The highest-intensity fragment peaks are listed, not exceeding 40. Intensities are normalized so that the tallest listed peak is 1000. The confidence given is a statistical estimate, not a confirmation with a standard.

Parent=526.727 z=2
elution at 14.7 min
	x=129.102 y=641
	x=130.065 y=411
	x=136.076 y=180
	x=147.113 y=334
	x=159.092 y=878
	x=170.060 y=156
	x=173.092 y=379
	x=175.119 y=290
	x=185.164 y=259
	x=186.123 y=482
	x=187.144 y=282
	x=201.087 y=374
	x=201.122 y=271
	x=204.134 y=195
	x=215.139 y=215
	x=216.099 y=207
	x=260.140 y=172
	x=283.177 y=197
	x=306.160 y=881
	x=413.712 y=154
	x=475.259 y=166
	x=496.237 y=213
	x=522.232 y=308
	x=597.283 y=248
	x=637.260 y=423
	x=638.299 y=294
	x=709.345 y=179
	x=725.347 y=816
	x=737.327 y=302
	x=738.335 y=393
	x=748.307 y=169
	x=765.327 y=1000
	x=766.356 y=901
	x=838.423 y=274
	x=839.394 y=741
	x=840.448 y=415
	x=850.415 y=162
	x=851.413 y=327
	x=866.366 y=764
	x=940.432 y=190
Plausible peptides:
  WTQDTDMR 0.99
Mods: none | Share of listed intensity explained: 24% | Backbone bonds with an ion: 5 of 7 | From protein: Beta-glucuronidase (Gusb, P12265) | Precursor neutral mass: 1051.439 Da | Order taken from the database: T2-Q3, T5-D6
Peak annotations:
  159.092 Imm-W
  175.119 y1
  260.140 a2
  306.160 y2
  522.232 y4
  637.260 y5
  866.366 y7

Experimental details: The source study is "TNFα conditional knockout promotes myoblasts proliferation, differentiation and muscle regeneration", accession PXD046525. Taxon: Mus musculus. Protease for the digest: trypsin. Acquisition: HCD on Orbitrap Exploris 480.